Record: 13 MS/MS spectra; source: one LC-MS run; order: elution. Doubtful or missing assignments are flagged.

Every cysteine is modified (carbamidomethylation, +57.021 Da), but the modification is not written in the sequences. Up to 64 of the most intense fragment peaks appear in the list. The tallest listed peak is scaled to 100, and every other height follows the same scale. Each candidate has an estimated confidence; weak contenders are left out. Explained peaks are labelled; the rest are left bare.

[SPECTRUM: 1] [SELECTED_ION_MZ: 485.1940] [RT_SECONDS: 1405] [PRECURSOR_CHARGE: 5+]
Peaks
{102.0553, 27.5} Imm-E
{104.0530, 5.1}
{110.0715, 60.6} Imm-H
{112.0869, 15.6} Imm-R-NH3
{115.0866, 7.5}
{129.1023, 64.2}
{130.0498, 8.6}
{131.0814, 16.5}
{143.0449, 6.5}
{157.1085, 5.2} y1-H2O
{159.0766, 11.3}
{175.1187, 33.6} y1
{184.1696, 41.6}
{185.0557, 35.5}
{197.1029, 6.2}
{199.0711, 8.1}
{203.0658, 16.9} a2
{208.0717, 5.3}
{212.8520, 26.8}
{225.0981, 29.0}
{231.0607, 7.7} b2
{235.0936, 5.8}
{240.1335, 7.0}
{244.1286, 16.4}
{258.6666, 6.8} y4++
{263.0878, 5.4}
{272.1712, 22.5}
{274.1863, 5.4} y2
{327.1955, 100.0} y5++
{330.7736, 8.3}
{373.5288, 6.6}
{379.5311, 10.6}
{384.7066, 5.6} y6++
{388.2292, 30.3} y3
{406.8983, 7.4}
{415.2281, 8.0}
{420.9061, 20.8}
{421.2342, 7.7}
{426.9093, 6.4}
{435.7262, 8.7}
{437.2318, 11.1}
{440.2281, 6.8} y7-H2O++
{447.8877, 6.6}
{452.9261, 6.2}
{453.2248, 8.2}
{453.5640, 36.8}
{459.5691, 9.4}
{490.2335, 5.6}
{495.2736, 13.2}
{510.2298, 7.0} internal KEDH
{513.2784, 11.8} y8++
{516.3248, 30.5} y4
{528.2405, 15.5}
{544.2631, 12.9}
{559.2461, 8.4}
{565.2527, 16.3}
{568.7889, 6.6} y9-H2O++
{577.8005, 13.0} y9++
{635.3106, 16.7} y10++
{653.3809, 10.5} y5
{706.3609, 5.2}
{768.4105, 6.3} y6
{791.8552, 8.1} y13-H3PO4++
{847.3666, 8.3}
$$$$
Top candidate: DDSHSAEDS(ph)EDEKEDHKNVR (confidence 0.70) or DDSHS(ph)AEDSEDEKEDHKNVR (confidence 0.20) or DDS(ph)HSAEDSEDEKEDHKNVR (confidence 0.10)
Positional isomers that this scan does not fully resolve.

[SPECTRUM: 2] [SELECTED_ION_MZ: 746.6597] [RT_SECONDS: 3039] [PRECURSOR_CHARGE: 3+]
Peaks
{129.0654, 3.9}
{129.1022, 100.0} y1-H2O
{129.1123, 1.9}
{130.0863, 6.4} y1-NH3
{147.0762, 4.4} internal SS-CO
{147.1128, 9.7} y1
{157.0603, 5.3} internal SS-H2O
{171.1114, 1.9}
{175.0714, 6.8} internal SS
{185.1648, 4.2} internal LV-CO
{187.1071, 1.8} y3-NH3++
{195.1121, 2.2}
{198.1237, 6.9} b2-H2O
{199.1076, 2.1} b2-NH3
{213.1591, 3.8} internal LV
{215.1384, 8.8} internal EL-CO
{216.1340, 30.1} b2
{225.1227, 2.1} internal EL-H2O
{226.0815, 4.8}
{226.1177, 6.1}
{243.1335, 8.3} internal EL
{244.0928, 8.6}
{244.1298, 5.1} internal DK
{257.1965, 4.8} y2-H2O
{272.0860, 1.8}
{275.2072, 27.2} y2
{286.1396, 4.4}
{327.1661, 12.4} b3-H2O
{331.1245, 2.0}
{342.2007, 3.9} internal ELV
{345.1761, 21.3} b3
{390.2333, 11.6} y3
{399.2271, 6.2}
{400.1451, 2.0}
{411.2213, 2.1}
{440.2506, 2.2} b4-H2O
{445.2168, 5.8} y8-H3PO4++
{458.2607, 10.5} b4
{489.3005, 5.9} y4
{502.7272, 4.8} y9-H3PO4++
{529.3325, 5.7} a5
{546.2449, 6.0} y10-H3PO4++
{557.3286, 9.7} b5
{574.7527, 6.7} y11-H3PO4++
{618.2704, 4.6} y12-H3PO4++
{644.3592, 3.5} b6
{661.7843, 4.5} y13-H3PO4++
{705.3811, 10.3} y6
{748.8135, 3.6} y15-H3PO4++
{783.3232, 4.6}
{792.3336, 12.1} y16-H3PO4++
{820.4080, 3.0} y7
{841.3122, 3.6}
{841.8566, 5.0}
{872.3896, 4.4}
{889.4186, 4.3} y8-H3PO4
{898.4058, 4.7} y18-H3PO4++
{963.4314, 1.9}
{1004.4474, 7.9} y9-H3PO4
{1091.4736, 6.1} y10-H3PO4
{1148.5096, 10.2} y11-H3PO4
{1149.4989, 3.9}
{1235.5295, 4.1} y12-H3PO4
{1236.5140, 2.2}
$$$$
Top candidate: SKELVSSSSSGSDS(ph)DSEVDKK (confidence 0.98)

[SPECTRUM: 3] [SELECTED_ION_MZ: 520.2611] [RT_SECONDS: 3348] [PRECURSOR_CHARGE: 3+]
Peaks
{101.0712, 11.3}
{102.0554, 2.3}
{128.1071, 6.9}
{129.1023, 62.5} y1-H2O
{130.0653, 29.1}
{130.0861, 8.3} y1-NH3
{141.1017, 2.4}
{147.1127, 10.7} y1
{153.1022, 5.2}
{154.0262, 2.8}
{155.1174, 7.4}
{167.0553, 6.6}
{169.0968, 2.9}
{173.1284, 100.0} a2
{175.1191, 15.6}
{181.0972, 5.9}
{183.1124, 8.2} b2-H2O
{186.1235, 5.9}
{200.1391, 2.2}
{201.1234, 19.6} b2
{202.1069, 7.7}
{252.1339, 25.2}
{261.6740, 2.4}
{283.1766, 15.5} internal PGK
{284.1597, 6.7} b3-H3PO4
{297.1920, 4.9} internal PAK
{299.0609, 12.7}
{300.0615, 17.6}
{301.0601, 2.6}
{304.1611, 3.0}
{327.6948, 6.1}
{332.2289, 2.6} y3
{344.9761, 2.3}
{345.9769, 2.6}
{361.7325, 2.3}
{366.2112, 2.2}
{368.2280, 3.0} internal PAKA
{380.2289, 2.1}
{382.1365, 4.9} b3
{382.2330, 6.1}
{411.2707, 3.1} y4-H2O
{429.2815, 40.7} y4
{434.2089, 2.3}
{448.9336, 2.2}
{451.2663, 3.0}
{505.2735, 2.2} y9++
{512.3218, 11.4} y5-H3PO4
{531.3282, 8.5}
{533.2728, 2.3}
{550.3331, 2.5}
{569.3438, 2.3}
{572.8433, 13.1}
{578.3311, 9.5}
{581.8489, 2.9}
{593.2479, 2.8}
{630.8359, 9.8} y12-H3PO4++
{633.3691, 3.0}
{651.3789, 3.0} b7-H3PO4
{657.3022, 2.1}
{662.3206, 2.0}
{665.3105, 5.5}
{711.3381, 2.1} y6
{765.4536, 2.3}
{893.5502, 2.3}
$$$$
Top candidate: TVT(ph)PAKAVTT(ph)PGKK (confidence 0.95)

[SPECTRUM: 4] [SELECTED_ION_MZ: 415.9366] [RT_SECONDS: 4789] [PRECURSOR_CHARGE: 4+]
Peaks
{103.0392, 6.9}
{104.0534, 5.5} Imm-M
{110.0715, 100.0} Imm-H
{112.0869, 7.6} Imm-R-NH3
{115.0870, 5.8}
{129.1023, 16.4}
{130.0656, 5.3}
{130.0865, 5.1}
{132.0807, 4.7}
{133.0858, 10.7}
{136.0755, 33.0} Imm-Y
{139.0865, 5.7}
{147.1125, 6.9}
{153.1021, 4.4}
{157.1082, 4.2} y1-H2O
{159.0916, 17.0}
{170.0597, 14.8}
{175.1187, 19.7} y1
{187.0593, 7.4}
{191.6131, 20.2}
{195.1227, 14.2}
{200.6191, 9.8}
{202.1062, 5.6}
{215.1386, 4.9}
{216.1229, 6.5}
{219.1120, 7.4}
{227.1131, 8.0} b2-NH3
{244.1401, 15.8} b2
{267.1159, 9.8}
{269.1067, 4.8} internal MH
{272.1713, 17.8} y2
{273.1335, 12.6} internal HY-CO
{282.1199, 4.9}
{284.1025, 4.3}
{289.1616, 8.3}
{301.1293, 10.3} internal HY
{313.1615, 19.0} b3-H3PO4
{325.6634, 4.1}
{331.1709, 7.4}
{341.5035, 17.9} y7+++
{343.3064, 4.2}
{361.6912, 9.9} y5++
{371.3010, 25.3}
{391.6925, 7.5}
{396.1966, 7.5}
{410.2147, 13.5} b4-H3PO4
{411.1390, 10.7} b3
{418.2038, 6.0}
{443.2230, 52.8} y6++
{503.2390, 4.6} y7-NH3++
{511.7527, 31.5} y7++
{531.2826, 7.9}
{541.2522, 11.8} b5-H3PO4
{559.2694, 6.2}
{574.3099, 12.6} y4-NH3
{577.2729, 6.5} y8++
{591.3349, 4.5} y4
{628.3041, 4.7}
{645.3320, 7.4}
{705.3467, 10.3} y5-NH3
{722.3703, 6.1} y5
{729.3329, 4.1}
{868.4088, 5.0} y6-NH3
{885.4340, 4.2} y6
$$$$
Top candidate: SRS(ph)PMHYMYRPR (confidence 0.99)

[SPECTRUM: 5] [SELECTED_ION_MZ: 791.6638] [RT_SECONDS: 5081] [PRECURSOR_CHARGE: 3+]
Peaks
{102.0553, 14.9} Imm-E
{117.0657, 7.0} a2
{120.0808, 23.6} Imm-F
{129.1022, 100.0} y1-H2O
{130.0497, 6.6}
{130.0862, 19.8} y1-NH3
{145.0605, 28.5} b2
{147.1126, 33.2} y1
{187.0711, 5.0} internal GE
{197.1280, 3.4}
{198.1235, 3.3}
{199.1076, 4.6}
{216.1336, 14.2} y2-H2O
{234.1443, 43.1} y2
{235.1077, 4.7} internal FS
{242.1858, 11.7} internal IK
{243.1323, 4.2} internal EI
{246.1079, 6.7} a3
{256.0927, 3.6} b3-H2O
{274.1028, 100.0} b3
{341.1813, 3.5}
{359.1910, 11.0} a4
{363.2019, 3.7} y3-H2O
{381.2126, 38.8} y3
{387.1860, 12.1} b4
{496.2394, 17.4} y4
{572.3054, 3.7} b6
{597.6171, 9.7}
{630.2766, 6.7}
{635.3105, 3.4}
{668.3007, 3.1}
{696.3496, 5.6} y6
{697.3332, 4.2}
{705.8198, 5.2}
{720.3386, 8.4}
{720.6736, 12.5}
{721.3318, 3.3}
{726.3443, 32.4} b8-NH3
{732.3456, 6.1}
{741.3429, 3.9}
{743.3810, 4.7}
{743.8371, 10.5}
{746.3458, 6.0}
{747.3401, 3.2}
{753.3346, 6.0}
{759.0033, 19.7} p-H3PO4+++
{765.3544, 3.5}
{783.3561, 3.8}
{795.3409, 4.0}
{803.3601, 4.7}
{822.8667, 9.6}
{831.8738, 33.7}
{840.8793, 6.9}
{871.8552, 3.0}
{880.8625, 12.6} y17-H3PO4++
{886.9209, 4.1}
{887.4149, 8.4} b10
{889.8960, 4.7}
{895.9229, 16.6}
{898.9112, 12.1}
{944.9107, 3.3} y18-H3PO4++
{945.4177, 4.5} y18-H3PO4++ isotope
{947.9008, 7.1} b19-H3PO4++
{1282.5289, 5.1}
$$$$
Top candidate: SGEIKGNGSGGS(ph)RENS(ph)TVDFSK (confidence 0.65) or SGEIKGNGS(ph)GGSRENS(ph)TVDFSK (confidence 0.15) or SGEIKGNGS(ph)GGS(ph)RENSTVDFSK (confidence 0.10) or SGEIKGNGSGGSRENS(ph)T(ph)VDFSK (confidence 0.05)
Positional isomers that this scan does not fully resolve.

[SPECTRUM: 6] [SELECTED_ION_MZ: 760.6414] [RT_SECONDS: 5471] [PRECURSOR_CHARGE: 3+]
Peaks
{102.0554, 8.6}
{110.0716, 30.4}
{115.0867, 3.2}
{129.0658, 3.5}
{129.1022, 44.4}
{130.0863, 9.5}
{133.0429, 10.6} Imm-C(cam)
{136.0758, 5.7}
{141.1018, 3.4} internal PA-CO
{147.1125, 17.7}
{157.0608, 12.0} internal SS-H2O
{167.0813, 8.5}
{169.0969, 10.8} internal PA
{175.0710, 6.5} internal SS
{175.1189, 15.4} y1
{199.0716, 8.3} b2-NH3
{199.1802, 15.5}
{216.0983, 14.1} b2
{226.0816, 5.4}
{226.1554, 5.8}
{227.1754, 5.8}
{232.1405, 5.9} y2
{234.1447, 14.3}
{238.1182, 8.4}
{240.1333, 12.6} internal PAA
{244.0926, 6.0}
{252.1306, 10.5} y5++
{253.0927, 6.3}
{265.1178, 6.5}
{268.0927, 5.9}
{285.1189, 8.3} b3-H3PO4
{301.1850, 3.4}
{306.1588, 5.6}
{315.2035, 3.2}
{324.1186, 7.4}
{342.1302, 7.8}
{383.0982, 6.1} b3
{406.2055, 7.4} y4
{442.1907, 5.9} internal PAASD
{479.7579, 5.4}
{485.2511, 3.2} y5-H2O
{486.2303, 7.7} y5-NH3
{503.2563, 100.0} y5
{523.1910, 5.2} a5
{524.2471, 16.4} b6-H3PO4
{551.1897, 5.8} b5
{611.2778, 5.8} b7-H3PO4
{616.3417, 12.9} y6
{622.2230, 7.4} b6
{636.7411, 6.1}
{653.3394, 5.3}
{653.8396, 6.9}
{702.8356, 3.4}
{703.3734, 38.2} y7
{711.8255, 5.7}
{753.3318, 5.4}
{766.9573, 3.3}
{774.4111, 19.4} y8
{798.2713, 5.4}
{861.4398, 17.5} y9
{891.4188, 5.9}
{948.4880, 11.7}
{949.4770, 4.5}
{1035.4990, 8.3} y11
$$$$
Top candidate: SQS(ph)PAASDCSSSSSSASLPSSGR (confidence 0.99)

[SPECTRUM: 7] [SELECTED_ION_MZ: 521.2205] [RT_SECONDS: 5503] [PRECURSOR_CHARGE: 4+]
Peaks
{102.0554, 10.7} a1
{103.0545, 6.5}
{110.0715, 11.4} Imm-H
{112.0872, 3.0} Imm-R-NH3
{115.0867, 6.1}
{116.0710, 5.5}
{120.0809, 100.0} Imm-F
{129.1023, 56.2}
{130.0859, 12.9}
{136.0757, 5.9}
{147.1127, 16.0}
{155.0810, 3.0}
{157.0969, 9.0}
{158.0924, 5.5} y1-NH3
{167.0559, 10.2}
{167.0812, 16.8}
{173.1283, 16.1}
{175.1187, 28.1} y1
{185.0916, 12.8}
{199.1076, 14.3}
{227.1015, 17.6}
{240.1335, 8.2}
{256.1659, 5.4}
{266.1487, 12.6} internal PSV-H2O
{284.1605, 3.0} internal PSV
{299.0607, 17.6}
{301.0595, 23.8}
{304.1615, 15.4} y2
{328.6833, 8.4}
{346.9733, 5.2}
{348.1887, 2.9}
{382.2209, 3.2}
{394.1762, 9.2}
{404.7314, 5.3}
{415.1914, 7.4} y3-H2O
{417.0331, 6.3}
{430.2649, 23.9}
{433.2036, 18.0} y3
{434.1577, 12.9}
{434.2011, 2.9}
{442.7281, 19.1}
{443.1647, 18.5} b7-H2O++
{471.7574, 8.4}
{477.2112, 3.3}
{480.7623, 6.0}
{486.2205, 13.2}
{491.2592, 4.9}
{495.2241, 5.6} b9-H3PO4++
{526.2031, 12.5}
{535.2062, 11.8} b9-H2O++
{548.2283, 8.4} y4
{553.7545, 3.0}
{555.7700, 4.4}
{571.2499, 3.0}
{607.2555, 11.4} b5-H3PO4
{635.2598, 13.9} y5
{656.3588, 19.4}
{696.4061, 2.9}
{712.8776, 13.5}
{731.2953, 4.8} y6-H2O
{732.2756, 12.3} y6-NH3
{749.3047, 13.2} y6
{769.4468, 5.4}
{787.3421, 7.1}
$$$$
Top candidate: ERDHS(ph)PTPSVFNSDEER (confidence 0.60) or ERDHSPT(ph)PSVFNSDEER (confidence 0.30) or ERDHSPTPS(ph)VFNSDEER (confidence 0.05)
Positional isomers that this scan does not fully resolve.

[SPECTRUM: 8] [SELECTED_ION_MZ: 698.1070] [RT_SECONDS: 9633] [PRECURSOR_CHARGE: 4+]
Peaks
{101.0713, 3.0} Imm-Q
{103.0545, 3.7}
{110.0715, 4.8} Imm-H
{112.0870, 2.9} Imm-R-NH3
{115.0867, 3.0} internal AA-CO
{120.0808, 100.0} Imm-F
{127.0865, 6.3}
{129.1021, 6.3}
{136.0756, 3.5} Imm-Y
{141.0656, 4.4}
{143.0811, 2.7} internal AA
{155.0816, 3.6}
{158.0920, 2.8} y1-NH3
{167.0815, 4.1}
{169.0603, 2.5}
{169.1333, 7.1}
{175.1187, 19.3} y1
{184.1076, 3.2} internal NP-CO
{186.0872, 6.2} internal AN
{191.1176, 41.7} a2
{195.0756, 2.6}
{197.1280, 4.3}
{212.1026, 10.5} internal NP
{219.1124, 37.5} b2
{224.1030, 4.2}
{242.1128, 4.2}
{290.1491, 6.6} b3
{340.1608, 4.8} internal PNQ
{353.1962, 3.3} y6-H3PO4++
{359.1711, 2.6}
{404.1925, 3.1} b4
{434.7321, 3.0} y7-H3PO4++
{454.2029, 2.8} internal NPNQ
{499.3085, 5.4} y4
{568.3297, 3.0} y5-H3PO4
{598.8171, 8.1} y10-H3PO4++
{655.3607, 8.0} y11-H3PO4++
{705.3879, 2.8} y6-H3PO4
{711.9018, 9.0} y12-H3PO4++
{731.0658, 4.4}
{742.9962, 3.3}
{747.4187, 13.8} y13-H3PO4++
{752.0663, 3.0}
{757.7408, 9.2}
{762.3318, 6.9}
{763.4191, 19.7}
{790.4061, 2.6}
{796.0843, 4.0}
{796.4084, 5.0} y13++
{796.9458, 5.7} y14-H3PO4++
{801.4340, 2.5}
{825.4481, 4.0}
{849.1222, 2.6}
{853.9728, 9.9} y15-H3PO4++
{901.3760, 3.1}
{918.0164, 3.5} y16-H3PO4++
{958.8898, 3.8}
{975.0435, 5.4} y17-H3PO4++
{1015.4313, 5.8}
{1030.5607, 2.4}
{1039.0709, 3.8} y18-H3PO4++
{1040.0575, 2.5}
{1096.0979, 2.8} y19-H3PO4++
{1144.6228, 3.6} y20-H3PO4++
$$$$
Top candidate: FAANPNQNKNVALLSQLYHS(ph)PARR (confidence 0.98)

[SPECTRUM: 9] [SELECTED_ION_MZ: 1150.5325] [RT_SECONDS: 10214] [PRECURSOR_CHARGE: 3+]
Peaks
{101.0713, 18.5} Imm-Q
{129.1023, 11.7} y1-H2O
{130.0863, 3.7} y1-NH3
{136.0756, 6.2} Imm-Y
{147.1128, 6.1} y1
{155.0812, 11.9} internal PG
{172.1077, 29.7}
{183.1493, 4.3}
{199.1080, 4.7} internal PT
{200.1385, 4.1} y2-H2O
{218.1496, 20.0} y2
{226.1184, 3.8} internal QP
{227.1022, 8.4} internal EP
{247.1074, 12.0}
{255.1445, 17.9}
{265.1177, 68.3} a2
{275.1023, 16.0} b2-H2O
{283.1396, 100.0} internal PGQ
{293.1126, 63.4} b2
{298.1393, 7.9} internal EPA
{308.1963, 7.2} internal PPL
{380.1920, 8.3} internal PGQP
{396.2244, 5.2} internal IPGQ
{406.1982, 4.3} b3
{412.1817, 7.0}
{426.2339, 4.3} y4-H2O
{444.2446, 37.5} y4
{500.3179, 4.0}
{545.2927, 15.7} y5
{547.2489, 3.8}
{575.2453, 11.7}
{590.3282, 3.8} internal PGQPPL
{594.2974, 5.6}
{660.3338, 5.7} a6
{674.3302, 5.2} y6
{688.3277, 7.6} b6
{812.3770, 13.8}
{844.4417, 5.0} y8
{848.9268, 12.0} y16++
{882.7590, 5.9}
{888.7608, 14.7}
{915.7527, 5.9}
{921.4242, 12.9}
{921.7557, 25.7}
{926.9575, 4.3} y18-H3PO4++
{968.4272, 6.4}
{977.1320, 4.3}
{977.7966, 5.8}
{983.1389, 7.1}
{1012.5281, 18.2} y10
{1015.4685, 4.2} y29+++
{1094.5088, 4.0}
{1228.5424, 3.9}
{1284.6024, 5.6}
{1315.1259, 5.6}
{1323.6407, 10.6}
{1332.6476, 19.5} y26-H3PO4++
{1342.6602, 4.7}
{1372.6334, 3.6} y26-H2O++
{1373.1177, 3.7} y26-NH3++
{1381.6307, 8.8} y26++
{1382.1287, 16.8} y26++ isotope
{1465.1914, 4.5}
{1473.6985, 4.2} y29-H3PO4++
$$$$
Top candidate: EYIPGQPPLSQSSDSS(ph)PTRNSEPAGLETPEAK (confidence 0.65) or EYIPGQPPLSQSSDS(ph)SPTRNSEPAGLETPEAK (confidence 0.20) or something unlisted (confidence 0.15)
Positional isomers that this scan does not fully resolve.

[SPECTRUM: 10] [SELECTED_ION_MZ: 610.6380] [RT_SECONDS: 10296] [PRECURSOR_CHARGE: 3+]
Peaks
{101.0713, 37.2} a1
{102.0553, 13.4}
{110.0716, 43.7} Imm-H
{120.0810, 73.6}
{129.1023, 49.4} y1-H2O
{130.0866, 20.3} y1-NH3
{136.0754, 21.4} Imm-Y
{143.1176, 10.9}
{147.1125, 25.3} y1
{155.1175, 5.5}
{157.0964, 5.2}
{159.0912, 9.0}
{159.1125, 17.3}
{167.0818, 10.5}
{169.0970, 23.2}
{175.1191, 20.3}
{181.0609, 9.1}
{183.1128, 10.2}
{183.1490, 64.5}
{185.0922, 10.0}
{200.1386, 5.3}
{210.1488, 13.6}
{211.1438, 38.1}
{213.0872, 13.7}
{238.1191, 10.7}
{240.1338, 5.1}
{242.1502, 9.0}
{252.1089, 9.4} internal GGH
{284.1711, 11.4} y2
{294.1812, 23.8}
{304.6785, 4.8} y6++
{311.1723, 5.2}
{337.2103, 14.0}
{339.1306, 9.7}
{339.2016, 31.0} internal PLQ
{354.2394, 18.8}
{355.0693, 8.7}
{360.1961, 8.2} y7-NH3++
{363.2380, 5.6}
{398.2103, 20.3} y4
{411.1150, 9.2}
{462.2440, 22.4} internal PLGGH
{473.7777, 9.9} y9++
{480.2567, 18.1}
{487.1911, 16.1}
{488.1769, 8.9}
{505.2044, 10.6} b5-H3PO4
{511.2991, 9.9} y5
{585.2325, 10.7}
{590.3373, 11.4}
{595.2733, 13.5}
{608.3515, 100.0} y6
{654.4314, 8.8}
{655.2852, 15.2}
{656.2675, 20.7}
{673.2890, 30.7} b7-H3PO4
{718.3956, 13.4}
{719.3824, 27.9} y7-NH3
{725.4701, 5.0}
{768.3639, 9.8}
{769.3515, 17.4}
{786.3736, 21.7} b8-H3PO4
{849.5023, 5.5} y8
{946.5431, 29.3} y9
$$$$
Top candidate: QGSYS(ph)PALPLQPLGGHK (confidence 0.75) or QGS(ph)YSPALPLQPLGGHK (confidence 0.20)
Positional isomers that this scan does not fully resolve.

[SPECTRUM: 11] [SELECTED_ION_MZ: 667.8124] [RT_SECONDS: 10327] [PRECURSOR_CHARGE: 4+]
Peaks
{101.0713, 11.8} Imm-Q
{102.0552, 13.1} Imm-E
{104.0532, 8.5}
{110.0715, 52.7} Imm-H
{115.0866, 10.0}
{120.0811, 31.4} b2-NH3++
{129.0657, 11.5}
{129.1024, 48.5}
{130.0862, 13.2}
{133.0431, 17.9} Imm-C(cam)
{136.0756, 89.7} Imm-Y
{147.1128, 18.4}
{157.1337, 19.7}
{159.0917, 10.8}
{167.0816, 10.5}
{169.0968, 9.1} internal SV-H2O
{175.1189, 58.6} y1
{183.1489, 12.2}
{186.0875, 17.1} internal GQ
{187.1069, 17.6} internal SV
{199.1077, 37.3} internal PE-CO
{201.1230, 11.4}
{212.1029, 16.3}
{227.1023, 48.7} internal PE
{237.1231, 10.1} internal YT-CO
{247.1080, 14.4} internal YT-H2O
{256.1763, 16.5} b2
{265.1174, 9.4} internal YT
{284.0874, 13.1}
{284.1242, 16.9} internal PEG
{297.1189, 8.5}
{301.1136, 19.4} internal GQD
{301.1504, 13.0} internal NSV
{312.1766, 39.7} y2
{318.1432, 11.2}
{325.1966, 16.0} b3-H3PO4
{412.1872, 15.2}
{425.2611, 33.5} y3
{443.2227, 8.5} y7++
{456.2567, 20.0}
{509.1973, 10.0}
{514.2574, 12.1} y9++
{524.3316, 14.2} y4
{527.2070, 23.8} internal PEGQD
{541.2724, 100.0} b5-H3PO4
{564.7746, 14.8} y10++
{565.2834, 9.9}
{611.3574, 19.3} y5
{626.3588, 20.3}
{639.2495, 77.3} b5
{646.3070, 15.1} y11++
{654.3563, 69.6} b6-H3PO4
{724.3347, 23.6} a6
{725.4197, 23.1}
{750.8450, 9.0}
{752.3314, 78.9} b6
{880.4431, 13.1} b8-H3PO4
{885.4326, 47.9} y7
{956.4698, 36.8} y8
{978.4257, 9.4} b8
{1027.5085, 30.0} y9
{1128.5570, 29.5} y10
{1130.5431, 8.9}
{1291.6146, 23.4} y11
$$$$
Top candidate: RVS(ph)TDLPEGQDVYTAACNSVIHR (confidence 0.85) or RVST(ph)DLPEGQDVYTAACNSVIHR (confidence 0.10)
Positional isomers that this scan does not fully resolve.

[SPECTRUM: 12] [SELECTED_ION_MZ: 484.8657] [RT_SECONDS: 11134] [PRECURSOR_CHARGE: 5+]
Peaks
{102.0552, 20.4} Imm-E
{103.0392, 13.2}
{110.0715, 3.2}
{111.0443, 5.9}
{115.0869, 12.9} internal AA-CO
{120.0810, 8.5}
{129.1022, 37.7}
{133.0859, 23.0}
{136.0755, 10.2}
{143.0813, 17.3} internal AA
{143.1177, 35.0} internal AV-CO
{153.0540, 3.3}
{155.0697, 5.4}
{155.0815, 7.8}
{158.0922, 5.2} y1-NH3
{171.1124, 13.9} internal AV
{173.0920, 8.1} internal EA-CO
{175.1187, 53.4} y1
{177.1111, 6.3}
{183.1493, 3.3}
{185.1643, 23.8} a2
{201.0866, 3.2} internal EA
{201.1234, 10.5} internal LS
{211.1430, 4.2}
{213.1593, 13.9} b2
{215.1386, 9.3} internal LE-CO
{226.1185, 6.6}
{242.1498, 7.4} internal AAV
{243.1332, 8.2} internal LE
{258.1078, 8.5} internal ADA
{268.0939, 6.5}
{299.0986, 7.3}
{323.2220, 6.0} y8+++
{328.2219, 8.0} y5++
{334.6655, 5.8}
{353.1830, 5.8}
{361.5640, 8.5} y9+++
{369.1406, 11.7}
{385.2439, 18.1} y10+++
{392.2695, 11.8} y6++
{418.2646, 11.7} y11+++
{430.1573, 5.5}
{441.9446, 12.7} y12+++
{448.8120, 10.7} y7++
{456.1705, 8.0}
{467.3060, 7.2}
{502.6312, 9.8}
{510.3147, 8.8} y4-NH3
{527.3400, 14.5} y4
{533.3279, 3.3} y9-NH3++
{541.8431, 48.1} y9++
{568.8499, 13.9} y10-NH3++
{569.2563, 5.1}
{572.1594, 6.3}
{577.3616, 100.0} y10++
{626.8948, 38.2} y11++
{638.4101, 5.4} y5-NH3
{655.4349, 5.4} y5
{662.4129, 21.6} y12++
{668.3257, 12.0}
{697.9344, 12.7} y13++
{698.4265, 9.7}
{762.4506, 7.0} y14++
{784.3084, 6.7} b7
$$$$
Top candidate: VLSTS(ph)TDLEAAVADALKKPVRR (confidence 0.35) or VLS(ph)TSTDLEAAVADALKKPVRR (confidence 0.30) or VLST(ph)STDLEAAVADALKKPVRR (confidence 0.15) or VLSTST(ph)DLEAAVADALKKPVRR (confidence 0.10)
Positional isomers that this scan does not fully resolve.

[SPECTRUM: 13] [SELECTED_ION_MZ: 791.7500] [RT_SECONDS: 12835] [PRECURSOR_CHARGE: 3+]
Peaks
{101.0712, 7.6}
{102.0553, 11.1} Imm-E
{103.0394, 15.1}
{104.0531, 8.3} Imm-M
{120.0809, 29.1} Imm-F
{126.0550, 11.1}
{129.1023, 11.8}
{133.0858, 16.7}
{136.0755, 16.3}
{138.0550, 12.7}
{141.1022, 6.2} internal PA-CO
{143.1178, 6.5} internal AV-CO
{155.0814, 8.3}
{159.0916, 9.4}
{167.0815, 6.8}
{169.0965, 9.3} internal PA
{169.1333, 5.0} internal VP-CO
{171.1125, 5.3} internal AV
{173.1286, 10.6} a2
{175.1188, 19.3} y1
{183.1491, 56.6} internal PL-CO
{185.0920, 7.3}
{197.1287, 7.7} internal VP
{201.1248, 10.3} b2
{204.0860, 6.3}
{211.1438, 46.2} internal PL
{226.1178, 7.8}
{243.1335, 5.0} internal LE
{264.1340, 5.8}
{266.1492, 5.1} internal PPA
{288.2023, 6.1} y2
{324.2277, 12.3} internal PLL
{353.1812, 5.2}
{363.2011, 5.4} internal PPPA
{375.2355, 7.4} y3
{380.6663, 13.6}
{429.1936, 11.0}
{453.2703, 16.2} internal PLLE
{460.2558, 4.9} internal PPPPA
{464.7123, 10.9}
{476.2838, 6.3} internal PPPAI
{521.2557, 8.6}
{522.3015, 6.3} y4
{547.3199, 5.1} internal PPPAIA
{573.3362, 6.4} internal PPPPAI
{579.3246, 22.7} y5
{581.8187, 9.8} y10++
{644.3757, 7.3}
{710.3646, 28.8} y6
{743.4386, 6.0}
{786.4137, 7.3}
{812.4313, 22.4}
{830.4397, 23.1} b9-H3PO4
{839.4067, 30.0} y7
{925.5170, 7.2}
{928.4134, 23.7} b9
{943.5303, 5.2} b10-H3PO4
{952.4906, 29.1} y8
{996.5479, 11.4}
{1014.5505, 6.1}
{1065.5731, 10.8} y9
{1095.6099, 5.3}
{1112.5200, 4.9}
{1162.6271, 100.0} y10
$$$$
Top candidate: LSTS(ph)PPPPAIAVPLLEMGFSLR (confidence 0.75) or LST(ph)SPPPPAIAVPLLEMGFSLR (confidence 0.20) or LS(ph)TSPPPPAIAVPLLEMGFSLR (confidence 0.05)
Positional isomers that this scan does not fully resolve.

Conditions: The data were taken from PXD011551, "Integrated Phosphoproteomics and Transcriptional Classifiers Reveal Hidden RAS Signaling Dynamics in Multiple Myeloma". The sample was prepared from Homo sapiens. Cells lysed in guanidine HCl, trypsin digested, desalted on C18, phosphopeptides enriched by Fe3+-IMAC; nanoLC 3.5 h gradient on C18, Q Exactive Plus, data-dependent HCD, label-free. Conditions of this sample: health: multiple myeloma; strain: AMO-1; extract: phosphopeptide enrichment (Fe3+-IMAC). The sample was digested using trypsin. Instrument = Q Exactive Plus; fragmentation = HCD.